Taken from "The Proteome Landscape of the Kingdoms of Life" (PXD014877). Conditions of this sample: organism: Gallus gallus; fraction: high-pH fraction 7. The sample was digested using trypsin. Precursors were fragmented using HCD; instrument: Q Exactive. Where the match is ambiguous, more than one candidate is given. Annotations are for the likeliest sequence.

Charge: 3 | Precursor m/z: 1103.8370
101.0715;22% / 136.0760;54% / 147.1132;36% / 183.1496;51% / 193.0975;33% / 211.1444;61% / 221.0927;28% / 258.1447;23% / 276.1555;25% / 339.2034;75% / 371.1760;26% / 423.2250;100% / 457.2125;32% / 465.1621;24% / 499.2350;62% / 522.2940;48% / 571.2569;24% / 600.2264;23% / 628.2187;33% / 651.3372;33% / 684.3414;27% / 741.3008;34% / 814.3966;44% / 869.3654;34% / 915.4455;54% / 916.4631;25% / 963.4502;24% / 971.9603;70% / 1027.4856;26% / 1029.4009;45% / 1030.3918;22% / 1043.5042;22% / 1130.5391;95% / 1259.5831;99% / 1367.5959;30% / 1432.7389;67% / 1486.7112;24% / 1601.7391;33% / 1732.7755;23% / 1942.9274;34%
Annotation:
- 147.11: y1+
- 276.16: y2+
- 423.23: y3+
- 522.29: y4+
- 651.34: y5+
- 814.40: y6+
- 915.45: y7+
- 1043.50: y8+
- 1130.54: y9+
- 1259.58: y10+
- 1486.71: y12+
- 1601.74: y13+
- 1732.78: y14+
- 1942.93: y16+
- 971.96: y16++
- 221.09: b2+
- 465.16: b4+
- 869.37: b7+
- 1029.40: b8+
- 1367.60: b11+
- 258.14: y2-H2O+
- 963.45: y16-NH3++
- 1027.49: y17-NH3++
- 193.10: a2+
- 183.15: PL-CO internal
- 211.14: PL internal
- 339.20: PLQ internal
- 371.18: C(cam)PL internal
- 457.21: PLMD internal
- 499.24: LQC(cam)P internal
- 571.26: PLMDN internal
- 684.34: PLMDNL internal
- 101.07: Imm-Q
- 136.08: Imm-Y
Top candidate: GYEDYLQC(cam)PLQPLMDNLESQTYEVFEK
Chance of being right: 99%
Chemical formula: C147H217N33O50S2
Calculated monoisotopic mass: 3308.4893 Da
Explained intensity: 88%
Bonds covered: 18 of 26
Precursor neutral mass: 3308.489 Da
Order taken from the database: G1-Y2, E3-D4, Y5-Q7, P9-Q11, P12-L13, N16-L17